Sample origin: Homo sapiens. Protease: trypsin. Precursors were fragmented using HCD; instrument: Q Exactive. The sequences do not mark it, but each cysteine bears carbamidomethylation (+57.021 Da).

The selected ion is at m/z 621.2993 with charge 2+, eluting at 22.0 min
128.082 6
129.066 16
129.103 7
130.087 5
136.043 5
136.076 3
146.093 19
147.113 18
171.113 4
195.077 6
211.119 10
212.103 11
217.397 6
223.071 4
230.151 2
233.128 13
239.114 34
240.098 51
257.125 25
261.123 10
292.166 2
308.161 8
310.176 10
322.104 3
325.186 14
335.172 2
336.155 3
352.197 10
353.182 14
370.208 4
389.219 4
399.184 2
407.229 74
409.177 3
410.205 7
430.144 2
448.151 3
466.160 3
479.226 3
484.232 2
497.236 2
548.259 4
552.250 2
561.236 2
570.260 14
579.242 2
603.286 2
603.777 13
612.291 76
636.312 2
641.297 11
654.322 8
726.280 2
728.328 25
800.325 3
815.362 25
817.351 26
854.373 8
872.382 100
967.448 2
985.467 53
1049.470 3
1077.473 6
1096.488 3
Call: QQIGSSAM(diox)PYK
Est. probability: 90%
Monoisotopic mass: 1240.5758 Da
Explained intensity: 80%
Bond coverage: 9 of 10
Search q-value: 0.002
Protein match: Adenylosuccinate lyase (ADSL, P30566)
Location: 285-295
Taxon: Homo sapiens
Fragment ions: 129.10 = y1-H2O | 130.09 = y1-NH3 | 136.08 = immonium Y | 147.11 = y1 | 171.11 = internal IG | 233.13 = internal PY-CO | 239.11 = b2-H2O | 240.10 = b2-NH3 | 257.13 = b2 | 261.12 = internal PY | 292.17 = y2-H2O | 310.18 = y2 | 352.20 = b3-H2O | 353.18 = b3-NH3 | 370.21 = b3 | 389.22 = y3-H2O | 407.23 = y3 | 410.21 = b4-NH3 | 484.23 = y9-H2O++ | 497.24 = b5-NH3 | 548.26 = y10-H2O++ | 552.25 = y4-H2O | 570.26 = y4 | 612.29 = parent-H2O++ | 641.30 = y5 | 654.32 = b7-H2O | 728.33 = y6 | 815.36 = y7 | 817.35 = b8-H2O | 854.37 = y8-H2O | 872.38 = y8 | 967.45 = y9-H2O | 985.47 = y9 | 1077.47 = b10-H2O